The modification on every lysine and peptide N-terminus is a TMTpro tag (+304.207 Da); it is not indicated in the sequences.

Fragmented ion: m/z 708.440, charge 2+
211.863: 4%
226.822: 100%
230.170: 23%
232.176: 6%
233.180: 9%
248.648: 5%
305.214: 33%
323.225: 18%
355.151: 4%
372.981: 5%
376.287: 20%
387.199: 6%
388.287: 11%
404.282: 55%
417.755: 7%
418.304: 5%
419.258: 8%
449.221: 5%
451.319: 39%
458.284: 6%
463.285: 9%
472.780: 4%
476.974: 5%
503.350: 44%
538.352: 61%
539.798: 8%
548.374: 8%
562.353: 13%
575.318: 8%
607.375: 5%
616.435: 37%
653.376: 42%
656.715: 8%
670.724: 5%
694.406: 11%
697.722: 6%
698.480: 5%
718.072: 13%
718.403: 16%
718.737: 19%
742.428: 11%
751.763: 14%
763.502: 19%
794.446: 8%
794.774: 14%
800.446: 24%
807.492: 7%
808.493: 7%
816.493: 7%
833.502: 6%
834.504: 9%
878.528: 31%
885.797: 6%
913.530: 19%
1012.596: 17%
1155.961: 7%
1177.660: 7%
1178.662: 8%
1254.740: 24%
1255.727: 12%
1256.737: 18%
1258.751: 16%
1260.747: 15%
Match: VVLFN(deam)SK, high
Modifications: deamidation on N5 | Elemental formula: C54[13C]14H112N10[15N]4O17 | Calculated monoisotopic mass: 1414.8681 Da | Share of listed intensity explained: 44% | Backbone bonds with an ion: 6 of 6 | From protein: Hemolysin (yugS, Q6MQ43) | Precursor neutral mass: 1414.865 Da | Order taken from the database: none
Fragment matches:
* 305.214 = intact tag
* 376.287 = a1
* 404.282 = b1
* 451.319 = y1
* 503.350 = b2
* 538.352 = y2
* 616.435 = b3
* 653.376 = y3
* 763.502 = b4
* 800.446 = y4
* 878.528 = b5
* 913.530 = y5
* 1012.596 = y6

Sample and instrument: The digest was prepared with trypsin. Instrument for these spectra: Orbitrap Fusion Lumos.